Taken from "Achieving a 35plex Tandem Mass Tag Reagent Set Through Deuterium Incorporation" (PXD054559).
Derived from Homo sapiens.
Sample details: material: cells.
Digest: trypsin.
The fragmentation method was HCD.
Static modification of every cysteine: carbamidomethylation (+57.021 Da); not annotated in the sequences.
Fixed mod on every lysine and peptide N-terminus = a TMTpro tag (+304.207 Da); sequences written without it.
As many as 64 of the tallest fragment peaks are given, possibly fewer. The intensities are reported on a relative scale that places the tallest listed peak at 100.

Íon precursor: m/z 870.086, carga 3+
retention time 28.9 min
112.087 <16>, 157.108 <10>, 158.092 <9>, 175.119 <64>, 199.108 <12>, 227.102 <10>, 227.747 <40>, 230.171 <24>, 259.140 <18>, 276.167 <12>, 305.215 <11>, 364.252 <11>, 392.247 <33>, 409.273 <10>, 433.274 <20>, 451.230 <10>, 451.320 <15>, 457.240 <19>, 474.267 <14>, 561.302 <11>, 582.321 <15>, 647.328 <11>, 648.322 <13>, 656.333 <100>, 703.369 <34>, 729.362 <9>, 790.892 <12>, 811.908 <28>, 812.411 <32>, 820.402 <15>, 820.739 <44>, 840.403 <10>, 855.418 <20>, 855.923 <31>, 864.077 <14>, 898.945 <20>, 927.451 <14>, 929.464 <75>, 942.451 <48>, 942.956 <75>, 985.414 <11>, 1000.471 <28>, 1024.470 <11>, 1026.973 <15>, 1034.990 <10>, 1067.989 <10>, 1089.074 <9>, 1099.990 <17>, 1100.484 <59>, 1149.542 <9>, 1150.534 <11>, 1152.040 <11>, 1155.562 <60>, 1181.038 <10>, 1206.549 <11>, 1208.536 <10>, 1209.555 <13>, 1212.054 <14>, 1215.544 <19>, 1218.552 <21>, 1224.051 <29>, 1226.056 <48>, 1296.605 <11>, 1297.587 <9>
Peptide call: SW(+31.99)DSSSPVDRPEPEAASPTTR (prob. 85%) / something else (prob. 15%)
PTMs: dioxidation on W2
Formula: C103[13C]7H171N29[15N]2O42
Share of listed intensity explained: 64%
Bond coverage: 13 of 20
Observed mass: 2607.236 Da
Residues whose order the peaks leave open: W2-D3, P7-D9, P11-E12, P13-E14, P18-T19
Fragment assignments: 175.119 y1 | 276.167 y2 | 474.267 y4 | 561.302 y5 | 703.369 y7 | 929.464 y9 | 1155.562 y11 | 656.333 y12++ | 811.908 y15++ | 855.418 y16++ | 898.945 y17++ | 942.451 y18++ | 392.247 b1 | 1297.587 b9 | 840.403 b12++ | 1024.470 b16++ | 1067.989 b17++ | 157.108 y1-H2O | 158.092 y1-NH3 | 259.140 y2-NH3 | 457.240 y4-NH3 | 647.328 y12-H2O++ | 1099.990 y20-H2O++ | 1100.484 y20-NH3++ | 364.252 a1 | 582.321 a2 | 864.077 precursor-H2O+++ | 199.108 PT internal | 227.102 PE internal | 112.087 imm R-NH3 | 305.215 intact tag | 812.411 y15++ isotope | 855.923 y16++ isotope | 942.956 y18++ isotope